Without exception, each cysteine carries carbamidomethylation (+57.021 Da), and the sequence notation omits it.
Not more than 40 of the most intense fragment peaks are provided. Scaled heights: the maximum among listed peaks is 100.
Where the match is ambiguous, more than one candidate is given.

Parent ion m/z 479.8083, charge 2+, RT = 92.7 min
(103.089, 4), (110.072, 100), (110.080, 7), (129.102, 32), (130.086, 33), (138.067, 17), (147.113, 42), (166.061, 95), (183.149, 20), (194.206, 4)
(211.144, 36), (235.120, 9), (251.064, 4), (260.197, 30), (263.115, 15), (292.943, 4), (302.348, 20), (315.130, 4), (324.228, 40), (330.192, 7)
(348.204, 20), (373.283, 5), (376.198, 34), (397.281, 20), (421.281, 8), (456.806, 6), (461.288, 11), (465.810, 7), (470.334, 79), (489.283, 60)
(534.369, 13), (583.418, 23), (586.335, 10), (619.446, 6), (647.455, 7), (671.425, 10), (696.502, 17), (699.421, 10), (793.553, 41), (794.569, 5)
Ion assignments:
- 110.072: imm. H
- 166.061: b1
- 470.334: y4
- 489.283: b4
- 147.113: y1
- 793.553: y7
- 324.228: int(PLL)
- 211.144: int(PL)
- 376.198: b3
- 130.086: y1-17
- 129.102: y1-18
- 260.197: y2
- 583.418: y5
- 397.281: y7^2
- 183.149: int(PL-28)
- 348.204: a3
- 138.067: a1
- 696.502: y6
- 263.115: b2
- 534.369: int(PLLPL)
- 461.288: a4
- 699.421: b6
- 586.335: b5
- 671.425: a6
- 235.120: a2
- 421.281: int(PLLP)
- 373.283: y3
Candidate sequences:
  (fo)-HPLLPLLK | 0.90
Modified residues: formylation on the N-terminus
Chemical formula: C47H79N11O10
Theoretical neutral mass: 957.6011 Da
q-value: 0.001
From protein: Large ribosomal subunit protein uL10m (MRPL11, P36521)
Position in protein: 127-134
Taxon: Saccharomyces cerevisiae
Precursor neutral mass: 957.602 Da

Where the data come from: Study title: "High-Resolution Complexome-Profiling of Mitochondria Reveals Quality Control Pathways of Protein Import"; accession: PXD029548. Taxonomy: Saccharomyces cerevisiae. Recorded for this sample: material: isolated mitochondria; extract: digitonin-solubilised protein complexes, blue native gel slice; fraction: gel slice 113. Protease for the digest: trypsin. Run on Orbitrap Exploris 480.